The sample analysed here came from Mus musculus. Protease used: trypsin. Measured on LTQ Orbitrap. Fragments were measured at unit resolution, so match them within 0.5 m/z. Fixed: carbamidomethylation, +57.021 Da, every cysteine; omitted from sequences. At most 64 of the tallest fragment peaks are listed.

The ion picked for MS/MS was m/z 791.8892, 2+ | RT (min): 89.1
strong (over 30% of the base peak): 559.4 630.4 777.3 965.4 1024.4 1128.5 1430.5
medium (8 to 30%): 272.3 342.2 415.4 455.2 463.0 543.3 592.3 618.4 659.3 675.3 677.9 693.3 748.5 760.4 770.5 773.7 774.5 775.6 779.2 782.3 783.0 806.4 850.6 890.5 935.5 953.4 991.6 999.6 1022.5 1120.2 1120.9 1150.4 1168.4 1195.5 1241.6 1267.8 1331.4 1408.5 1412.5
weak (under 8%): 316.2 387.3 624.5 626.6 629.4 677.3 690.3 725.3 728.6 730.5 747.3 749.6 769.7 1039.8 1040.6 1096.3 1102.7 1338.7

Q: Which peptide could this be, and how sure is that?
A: DEAFETIFSQYVK[Label:13C(6)] - 0.99

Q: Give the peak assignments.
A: 316.2 b3 | 415.4 y3 | 463.0 b4 | 543.3 y4 | 592.3 b5 | 630.4 y5 | 675.3 b6-H2O | 693.3 b6 | 725.3 y12-H2O++ | 760.4 y6-NH3 | 777.3 y6 | 783.0 precursor-H2O++ | 806.4 b7 | 890.5 y7 | 935.5 b8-H2O | 953.4 b8 | 991.6 y8 | 1022.5 b9-H2O | 1040.6 b9 | 1102.7 y9-H2O | 1150.4 b10-H2O | 1168.4 b10 | 1267.8 y10 | 1331.4 b11 | 1338.7 y11 | 1412.5 b12-H2O | 1430.5 b12

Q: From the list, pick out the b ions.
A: b3, b4, b5, b6, b7, b8, b9, b10, b11 and b12.

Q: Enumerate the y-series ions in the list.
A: y3, y4, y5, y6, y7, y8, y10 and y11.

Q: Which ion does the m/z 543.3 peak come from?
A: Identity of m/z 543.3: y4 - the last 4 residues (QYVK), charge 1+.

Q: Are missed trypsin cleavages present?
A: The peptide contains none.